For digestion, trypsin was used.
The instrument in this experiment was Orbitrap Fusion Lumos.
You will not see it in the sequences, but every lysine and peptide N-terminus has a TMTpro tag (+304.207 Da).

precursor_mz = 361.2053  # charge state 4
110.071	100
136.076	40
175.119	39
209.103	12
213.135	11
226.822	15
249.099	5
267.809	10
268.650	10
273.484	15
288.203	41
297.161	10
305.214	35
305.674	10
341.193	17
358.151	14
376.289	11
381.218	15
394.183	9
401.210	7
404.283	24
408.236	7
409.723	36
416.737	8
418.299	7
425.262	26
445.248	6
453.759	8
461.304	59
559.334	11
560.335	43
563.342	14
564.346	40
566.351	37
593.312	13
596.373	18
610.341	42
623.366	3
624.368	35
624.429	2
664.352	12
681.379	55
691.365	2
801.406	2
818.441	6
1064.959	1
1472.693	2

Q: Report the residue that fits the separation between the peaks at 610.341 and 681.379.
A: The step is 71.038; alanine (A) has residue mass 71.037 and matches it.

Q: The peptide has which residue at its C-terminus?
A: That is arginine (R).

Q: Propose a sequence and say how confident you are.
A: VGYHAGQHIR
ID confidence: confident, 99%

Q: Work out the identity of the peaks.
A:
- 175.119: y1
- 288.203: y2
- 425.262: y3
- 213.135: y3^2
- 610.341: y5
- 305.674: y5^2
- 681.379: y6
- 341.193: y6^2
- 818.441: y7
- 409.723: y7^2
- 273.484: y7^3
- 404.283: b1
- 461.304: b2
- 624.368: b3
- 381.218: b4^2
- 416.737: b5^2
- 445.248: b6^2
- 408.236: y3-NH3
- 268.650: y4-NH3^2
- 593.312: y5-NH3
- 297.161: y5-NH3^2
- 664.352: y6-NH3
- 801.406: y7-NH3
- 401.210: y7-NH3^2
- 376.289: a1
- 596.373: a3
- 209.103: int HA
- 358.151: int GYH
- 394.183: int HAGQ
- 110.071: Imm-H
- 136.076: Imm-Y
- 305.214: intact tag

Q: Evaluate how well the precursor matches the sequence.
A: The calculated value is m/z 361.2050, and the resulting error is +0.7 ppm.